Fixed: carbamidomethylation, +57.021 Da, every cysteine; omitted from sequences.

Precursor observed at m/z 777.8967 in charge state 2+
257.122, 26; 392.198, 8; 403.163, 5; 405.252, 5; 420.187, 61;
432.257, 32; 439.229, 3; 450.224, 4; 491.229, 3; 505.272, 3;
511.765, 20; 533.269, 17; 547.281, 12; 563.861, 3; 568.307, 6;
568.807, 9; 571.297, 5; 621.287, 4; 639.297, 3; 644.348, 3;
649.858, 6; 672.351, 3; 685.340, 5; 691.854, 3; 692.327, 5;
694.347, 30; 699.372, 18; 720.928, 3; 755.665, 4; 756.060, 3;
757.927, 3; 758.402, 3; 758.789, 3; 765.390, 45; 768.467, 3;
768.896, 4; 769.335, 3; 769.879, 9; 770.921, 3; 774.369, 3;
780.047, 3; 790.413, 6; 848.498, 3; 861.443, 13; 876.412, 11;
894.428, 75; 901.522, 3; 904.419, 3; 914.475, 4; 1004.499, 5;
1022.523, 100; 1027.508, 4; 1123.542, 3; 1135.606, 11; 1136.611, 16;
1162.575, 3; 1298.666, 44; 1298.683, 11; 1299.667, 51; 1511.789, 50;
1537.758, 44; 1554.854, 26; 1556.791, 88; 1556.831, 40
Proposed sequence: (carb)-NVYIKEAFDTGVR (probable)
Monoisotopic mass: 1553.7838 Da
Share of listed intensity explained: 60%
Backbone bonds with an ion: 9 of 12
Order not fixed by the main ion series: T10-R13
Peak identities:
432.257: y_4
547.281: y_5
694.347: y_6
765.390: y_7
894.428: y_8
1022.523: y_9
511.765: y_9^2
1135.606: y_10
568.307: y_10^2
1298.666: y_11
699.372: y_12^2
257.122: b_2
420.187: b_3
533.269: b_4
790.413: b_6
861.443: b_7
1123.542: b_9
876.412: y_8-18
403.163: b_3-17
505.272: a_4
768.896: precursor-18^2
568.807: y_10^2 isotope
1299.667: y_11 isotope

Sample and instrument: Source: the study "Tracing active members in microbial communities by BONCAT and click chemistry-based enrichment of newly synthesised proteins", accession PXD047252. The study's record names Saccharomyces cerevisiae and Escherichia coli str. K-12 substr. W3110. The sample: extract: newly synthesised protein eluate (amino acid-blocked streptavidin beads). Peptides were produced with trypsin as the protease. The peptides were measured on Bruker Daltonics timsTOF series.